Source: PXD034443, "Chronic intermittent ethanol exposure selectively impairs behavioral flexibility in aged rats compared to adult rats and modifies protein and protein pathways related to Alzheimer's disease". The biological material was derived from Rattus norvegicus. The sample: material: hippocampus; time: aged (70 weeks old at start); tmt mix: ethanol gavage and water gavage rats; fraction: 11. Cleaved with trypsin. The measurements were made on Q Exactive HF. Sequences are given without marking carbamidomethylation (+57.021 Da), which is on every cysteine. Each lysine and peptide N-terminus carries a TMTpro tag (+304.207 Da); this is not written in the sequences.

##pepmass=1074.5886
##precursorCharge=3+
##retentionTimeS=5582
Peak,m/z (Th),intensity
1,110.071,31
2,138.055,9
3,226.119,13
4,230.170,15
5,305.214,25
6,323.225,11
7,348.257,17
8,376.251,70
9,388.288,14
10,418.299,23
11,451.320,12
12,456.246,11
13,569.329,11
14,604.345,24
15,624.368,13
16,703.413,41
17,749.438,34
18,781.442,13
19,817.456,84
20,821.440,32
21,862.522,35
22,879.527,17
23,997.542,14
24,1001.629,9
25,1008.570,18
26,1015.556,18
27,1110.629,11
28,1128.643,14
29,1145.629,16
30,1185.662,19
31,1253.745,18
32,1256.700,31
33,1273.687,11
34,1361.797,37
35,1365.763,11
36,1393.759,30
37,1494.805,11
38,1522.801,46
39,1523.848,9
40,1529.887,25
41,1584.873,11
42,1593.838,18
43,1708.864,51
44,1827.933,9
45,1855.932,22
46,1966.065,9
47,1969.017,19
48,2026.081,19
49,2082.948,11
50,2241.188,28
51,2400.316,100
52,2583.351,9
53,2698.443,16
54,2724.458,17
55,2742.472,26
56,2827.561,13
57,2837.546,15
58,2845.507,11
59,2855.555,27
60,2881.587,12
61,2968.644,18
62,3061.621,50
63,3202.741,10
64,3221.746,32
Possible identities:
1. APMVNPTLGAHEADFLKPSGTLISF (confidence 99%)
Molecular formula: C135[13C]14H235N31[15N]4O41S; Calculated monoisotopic mass: 3220.7452 Da; Mass error: -0.4 ppm; Explained intensity: 51%; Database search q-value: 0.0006; Organism: Rattus norvegicus
Assignments: b5 817.456; b1 376.251; b14 1708.864; b12 1522.801; b4 703.413; y8 821.440; p 3221.746; b10 1256.700; immonium H 110.071; b11 1393.759; tag ion 305.214; b3 604.345; b15 1855.932; b9 1185.662; b16 1969.017; b13 1593.838; b7 1015.556; y9 1253.745; a1 348.257; y19-H2O++ 1145.629; b7-H2O 997.542; b8 1128.643; internal PSGTLI 569.329; b8-H2O 1110.629; a11 1365.763; internal PSGTL 456.246; a12 1494.805; a15 1827.933; y15 1966.065